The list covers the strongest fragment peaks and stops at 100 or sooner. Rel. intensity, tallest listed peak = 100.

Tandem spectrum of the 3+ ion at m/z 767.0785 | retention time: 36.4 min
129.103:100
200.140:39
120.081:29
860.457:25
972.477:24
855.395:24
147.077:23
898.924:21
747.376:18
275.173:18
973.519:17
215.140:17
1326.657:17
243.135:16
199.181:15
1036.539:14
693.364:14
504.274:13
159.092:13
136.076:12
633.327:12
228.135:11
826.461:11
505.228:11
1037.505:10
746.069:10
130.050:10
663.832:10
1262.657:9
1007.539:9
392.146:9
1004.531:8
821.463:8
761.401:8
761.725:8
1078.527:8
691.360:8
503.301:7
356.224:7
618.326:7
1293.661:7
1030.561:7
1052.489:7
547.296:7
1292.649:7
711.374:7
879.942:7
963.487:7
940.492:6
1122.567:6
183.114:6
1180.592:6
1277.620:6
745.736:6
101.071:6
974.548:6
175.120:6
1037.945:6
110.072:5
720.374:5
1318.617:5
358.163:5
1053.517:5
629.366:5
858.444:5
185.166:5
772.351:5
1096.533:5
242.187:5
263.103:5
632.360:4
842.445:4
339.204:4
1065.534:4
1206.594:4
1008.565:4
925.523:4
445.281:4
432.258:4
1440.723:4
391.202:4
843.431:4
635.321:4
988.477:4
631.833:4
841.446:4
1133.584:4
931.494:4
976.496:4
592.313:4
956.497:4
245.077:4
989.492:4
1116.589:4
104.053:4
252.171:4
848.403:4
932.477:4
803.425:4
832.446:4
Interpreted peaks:
200.140 → a2
120.081 → F immonium
860.457 → b7
972.477 → y16 2+
147.077 → y1
747.376 → b6
275.173 → y2
215.140 → internal EL-CO
1326.657 → y11
243.135 → internal EL
1036.539 → y17 2+
693.364 → y6
504.274 → y8 2+
159.092 → W immonium
228.135 → b2
746.069 → prec-CH4SO 3+ isotope
130.050 → y1-NH3
663.832 → y11 2+
1262.657 → y11-CH4SO
1007.539 → y8
392.146 → internal FDE
1004.531 → y17-CH4SO 2+
821.463 → y7
761.401 → prec-NH3 3+
691.360 → y17 3+
503.301 → b4
618.326 → b5
1293.661 → b11 isotope
1030.561 → b9
1292.649 → b11
711.374 → y12-H2O 2+
963.487 → y16-H2O 2+
940.492 → y16-CH4SO 2+
1122.567 → y9
745.736 → prec-CH4SO 3+
101.071 → Q immonium
720.374 → y12 2+
358.163 → internal DEL
629.366 → y6-CH4SO
242.187 → internal LK
263.103 → internal FD
842.445 → b7-H2O
339.204 → b3-NH3
445.281 → y4
391.202 → internal KFD
843.431 → b7-NH3
635.321 → y10 2+
631.833 → y11-CH4SO 2+
841.446 → y14 2+
592.313 → y5
245.077 → internal DE
104.053 → M immonium
Top candidate: NLKFDELIGFDWKTM[Oxidation]GLKQ
Assignment confidence: 0.90
Modified residues: oxidation on M15
Monoisotopic mass: 2298.1718 Da
Explained intensity: 55%
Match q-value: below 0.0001
Protein's organism: Methanococcus maripaludis
Observed mass: 2298.214 Da

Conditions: Species in the dataset: Nitratidesulfovibrio vulgaris str. Hildenborough and Methanococcus maripaludis S2. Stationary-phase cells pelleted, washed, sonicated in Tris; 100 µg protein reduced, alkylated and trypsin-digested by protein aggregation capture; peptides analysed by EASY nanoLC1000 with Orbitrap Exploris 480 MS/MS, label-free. The sample: material: whole cells; medium: CCMA medium, anaerobic, 37 °C; time: stationary phase. Protease: trypsin. Fragment spectra were generated by HCD and measured on Orbitrap Exploris 480.